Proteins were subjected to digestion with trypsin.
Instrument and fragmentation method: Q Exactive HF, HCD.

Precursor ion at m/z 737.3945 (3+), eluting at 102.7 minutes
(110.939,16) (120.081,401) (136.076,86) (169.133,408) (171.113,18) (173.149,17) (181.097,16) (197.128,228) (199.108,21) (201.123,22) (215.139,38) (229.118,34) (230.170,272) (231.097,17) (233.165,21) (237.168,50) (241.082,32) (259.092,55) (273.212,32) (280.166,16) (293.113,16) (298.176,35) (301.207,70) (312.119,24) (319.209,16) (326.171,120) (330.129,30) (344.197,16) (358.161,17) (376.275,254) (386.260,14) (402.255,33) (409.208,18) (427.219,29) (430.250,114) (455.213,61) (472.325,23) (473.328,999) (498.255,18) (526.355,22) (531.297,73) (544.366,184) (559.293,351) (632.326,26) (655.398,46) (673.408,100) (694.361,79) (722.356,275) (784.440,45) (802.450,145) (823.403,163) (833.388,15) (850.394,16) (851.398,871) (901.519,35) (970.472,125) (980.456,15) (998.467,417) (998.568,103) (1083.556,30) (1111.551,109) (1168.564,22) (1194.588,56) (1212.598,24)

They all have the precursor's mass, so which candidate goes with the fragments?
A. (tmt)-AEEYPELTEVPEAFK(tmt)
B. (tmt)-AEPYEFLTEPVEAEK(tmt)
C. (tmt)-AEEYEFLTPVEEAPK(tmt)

Answer: C
Ion types: b and y; matched: 5 for A, 4 for B and 16 for C.

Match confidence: firm
Matched peaks: {"120.081": "immonium F", "136.076": "immonium Y", "169.133": "int. PV-CO", "171.113": "int. TP-CO", "181.097": "int. TP-H2O", "197.128": "int. PV", "199.108": "int. TP", "201.123": "int. VE-CO", "215.139": "int. LT", "229.118": "int. VE", "230.170": "cleaved tag", "231.097": "int. EE-CO", "237.168": "y(2)(2+)", "241.082": "int. EE-H2O", "259.092": "int. EE", "273.212": "a(1)", "280.166": "int. TPV-H2O", "293.113": "int. EY", "298.176": "int. TPV", "301.207": "b(1)", "312.119": "int. EEA-H2O", "326.171": "int. PVE", "330.129": "int. EEA", "358.161": "int. VEE", "376.275": "y(1)", "402.255": "a(2)", "427.219": "int. TPVE", "430.250": "b(2)", "455.213": "int. PVEE", "473.328": "y(2)", "526.355": "y(3)-H2O", "531.297": "a(3)", "544.366": "y(3)", "559.293": "b(3)", "655.398": "y(4)-H2O", "673.408": "y(4)", "694.361": "a(4)", "722.356": "b(4)", "784.440": "y(5)-H2O", "802.450": "y(5)", "823.403": "a(5)", "833.388": "b(5)-H2O", "851.398": "b(5)", "901.519": "y(6)", "970.472": "a(6)", "980.456": "b(6)-H2O", "998.467": "b(6)", "998.568": "y(7)", "1083.556": "a(7)", "1111.551": "b(7)", "1194.588": "b(8)-H2O", "1212.598": "b(8)"}